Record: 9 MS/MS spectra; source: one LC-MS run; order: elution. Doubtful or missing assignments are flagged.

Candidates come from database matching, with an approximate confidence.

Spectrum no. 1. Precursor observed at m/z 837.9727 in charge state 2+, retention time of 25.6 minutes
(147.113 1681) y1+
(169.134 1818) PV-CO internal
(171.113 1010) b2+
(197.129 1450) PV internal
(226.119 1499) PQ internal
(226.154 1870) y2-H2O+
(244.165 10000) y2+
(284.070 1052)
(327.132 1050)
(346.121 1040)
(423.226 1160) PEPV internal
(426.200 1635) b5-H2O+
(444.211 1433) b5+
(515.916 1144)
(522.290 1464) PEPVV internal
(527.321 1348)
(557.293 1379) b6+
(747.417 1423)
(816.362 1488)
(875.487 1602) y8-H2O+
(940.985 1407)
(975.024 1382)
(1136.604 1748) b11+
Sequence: VADGTIKPQPEPVVPK (confidence 0.90)

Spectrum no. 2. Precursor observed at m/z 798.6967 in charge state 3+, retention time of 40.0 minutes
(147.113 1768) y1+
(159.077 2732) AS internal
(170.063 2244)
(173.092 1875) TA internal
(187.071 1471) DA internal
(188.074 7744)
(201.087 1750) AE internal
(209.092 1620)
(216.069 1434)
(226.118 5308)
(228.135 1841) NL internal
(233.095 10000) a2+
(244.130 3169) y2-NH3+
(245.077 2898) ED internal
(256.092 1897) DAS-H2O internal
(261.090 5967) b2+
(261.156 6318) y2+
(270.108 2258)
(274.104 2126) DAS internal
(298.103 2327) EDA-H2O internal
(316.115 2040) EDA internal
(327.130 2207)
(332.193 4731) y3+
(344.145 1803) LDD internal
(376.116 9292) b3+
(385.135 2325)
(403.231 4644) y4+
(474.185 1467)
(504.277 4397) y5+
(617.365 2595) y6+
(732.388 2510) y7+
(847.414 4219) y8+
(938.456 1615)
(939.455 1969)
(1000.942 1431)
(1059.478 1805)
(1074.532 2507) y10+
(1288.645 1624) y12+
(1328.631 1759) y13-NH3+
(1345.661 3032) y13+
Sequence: MEDASAEADKGDVNLDDLTAANK with an M+1 precursor (confidence 0.99)

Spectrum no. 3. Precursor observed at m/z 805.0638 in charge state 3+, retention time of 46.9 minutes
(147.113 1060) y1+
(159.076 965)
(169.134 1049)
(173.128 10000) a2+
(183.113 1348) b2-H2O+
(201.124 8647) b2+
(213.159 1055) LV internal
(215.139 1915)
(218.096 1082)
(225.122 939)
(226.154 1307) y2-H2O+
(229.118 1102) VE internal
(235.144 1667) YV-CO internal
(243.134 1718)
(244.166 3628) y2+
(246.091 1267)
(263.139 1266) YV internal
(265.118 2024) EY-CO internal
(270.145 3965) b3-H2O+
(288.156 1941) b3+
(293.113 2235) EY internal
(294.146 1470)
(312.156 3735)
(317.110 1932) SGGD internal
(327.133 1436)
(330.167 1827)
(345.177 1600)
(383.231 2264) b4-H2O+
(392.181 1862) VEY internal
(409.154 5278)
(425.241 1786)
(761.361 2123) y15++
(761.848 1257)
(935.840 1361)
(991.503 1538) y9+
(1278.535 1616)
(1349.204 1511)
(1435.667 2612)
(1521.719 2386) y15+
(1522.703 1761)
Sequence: SISLVEYVSGGDVDENKSSTTPK with an M+1 precursor (confidence 0.90)

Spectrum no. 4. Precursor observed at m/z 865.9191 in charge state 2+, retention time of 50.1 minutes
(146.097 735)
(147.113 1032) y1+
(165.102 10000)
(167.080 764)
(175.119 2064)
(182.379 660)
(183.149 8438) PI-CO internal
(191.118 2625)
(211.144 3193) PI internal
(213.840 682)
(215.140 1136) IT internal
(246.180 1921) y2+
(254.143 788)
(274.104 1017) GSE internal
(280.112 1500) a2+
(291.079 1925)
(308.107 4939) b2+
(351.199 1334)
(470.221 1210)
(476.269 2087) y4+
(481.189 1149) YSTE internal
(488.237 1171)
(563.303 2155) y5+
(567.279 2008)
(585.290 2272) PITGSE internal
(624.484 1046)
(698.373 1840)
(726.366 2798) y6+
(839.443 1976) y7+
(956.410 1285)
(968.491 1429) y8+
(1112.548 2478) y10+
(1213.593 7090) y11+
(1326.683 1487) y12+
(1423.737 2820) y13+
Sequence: FC(+57.02)PITGSEIYSTEVK (confidence 0.99)

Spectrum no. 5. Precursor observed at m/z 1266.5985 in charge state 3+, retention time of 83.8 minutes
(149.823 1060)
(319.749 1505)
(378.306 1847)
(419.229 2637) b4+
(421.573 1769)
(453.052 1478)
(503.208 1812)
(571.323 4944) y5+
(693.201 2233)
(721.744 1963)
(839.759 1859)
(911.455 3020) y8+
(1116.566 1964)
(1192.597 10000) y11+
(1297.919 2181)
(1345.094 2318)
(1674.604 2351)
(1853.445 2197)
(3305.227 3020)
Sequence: ATFVVVDAPEDGGAEENVVGFAQWDPPSPQDAPEVR with an M+2 precursor (confidence 0.60) or another sequence or form (confidence 0.40)

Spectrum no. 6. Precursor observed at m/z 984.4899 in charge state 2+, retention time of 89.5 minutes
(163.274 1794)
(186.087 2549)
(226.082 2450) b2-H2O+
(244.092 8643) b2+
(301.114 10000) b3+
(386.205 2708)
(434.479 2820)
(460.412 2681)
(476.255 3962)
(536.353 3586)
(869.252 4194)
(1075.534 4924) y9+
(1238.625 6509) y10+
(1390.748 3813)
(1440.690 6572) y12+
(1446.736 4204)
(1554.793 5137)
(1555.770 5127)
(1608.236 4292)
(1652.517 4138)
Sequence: NEGILAMYNGLESTLWR with an M+1 precursor (confidence 0.90)

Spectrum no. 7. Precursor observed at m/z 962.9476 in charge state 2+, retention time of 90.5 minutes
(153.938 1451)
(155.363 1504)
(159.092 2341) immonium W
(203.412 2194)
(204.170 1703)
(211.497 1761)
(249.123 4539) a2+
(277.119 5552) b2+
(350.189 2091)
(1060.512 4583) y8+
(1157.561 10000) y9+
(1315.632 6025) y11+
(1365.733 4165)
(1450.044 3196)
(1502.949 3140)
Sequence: FEFWGTPPFEFTYTR (confidence 0.90)

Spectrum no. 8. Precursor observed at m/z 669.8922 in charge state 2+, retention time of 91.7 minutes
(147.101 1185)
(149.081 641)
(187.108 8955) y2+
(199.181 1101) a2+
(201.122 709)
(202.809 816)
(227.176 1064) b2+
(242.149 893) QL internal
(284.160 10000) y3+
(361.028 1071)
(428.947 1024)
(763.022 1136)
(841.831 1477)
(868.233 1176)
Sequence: LLGNFQLVGIPPA (confidence 0.75) or another sequence or form (confidence 0.25)

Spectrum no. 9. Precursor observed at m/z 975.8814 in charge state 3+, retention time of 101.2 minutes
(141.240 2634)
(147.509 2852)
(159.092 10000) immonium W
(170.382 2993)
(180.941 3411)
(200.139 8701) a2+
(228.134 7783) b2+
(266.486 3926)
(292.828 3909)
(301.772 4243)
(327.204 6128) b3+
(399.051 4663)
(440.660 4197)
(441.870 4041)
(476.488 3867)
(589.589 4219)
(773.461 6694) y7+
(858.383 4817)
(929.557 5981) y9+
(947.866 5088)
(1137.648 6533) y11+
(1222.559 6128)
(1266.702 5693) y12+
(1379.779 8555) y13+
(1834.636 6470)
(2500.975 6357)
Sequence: NLVTPWGAPSSPILILEHAGVPVAFLAR (confidence 0.90)

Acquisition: Sampled organism(s): Madurella mycetomatis. Madurella mycetomatis grain formation was studied in a Galleria mellonella larval infection model by transcriptomics. Proteins were subjected to digestion with trypsin. Spectra were recorded on Q Exactive using HCD fragmentation.